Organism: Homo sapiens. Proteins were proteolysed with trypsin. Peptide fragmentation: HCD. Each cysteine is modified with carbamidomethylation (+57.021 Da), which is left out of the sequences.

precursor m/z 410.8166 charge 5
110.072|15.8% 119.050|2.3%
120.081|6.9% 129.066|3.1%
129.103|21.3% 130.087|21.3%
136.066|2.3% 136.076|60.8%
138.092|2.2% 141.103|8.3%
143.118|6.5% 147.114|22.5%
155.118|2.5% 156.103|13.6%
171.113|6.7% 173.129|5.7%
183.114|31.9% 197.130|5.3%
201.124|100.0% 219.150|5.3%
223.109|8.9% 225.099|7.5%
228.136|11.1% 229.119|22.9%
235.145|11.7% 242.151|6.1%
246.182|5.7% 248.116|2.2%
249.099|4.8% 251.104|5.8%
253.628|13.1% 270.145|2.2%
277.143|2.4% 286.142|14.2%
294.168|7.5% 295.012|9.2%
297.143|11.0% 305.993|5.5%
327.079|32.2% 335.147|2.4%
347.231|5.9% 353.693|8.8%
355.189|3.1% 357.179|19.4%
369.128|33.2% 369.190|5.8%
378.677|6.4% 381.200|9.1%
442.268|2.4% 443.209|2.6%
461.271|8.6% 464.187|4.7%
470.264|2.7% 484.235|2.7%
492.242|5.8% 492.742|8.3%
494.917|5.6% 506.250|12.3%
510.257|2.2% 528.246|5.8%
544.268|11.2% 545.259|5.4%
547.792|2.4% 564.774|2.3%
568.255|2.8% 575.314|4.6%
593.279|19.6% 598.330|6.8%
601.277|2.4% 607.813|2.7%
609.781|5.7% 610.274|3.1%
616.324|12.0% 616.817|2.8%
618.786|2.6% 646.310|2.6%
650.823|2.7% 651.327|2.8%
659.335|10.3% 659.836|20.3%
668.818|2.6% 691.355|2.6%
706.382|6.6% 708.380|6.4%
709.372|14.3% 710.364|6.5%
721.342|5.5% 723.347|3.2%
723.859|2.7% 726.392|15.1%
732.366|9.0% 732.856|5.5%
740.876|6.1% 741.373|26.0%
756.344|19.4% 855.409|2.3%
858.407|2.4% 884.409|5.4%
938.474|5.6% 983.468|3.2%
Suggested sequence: IDIGAVYSHRPN(+0.98)QHNTVK
Probability: 95%
Next best: nothing close
Calculated monoisotopic mass: 2049.0392 Da
Error: +3.6 ppm
Matched intensity: 58%
Protein match: DNA primase small subunit (PRIM1, P49642)
Location: 78-95
Protein's organism: Homo sapiens
Observed mass: 2049.047 Da
Order taken from the database: I1-D2, I3-A5, P11-N12
Fragment matches: {"y1 +K": 147.114, "y2 +V": 246.182, "y3 +T": 347.231, "y4 +N": 461.271, "y5 +H": 598.330, "y6 +Q": 726.392, "y8 +PN(+0.98)": 938.474, "y9++ +R": 547.792, "y10++ +H": 616.324, "y11++ +S": 659.836, "y12++ +Y": 741.373, "b2 +ID": 229.119, "b5 +IGA": 470.264, "y1-H2O": 129.103, "y1-NH3": 130.087, "y6-H2O": 708.380, "y6-NH3": 709.372, "y6-NH3++": 355.189, "y10-NH3++": 607.813, "y11-NH3++": 651.327, "y12-H2O++": 732.366, "y12-NH3++": 732.856, "a2": 201.124, "a5": 442.268, "int GA": 129.066, "int IG-CO": 143.118, "int IG": 171.113, "int YS-CO": 223.109, "int SH": 225.099, "int GAV": 228.136, "int IGA": 242.151, "int YS": 251.104, "int DIG": 286.142, "int HR": 294.168, "int DIGA": 357.179, "int RPN(+0.98)": 369.190, "int SHR": 381.200, "int HRPN(+0.98)": 506.250, "int YSHR": 544.268, "imm H": 110.072, "imm Y": 136.076}